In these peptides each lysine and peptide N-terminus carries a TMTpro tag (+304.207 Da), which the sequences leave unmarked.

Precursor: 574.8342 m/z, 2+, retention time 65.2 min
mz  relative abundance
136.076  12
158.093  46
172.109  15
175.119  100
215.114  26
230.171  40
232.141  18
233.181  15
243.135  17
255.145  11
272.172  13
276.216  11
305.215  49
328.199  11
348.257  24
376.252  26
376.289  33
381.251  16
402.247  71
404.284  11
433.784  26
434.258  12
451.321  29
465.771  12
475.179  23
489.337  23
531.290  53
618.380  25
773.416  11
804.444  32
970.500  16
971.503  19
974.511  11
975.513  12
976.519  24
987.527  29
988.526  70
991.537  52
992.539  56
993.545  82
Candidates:
1. ALEEGLGR, probability 0.99
Mods: only the fixed ones; Formula: C43[13C]7H86N12[15N]2O16; Calculated mass: 1147.6522 Da; Precursor mass error: +1.5 ppm; Cleavages seen: 7 of 7; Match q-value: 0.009; Order not shown by the fragments: none
Ions assigned:
m/z 175.119: y1
m/z 402.247: y4
m/z 531.290: y5
m/z 305.215: whole tag
m/z 158.093: y1-NH3
m/z 804.444: b5
m/z 376.252: b1
m/z 215.114: y2-NH3
m/z 618.380: b3
m/z 348.257: a1
m/z 489.337: b2
m/z 232.141: y2
m/z 328.199: y3-NH3
m/z 773.416: y7

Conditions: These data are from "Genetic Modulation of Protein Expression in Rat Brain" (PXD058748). Material from Rattus norvegicus was analysed. Recorded for this sample: material: whole brain. Proteins were subjected to digestion with trypsin. Precursors were fragmented using HCD; instrument: Orbitrap Fusion.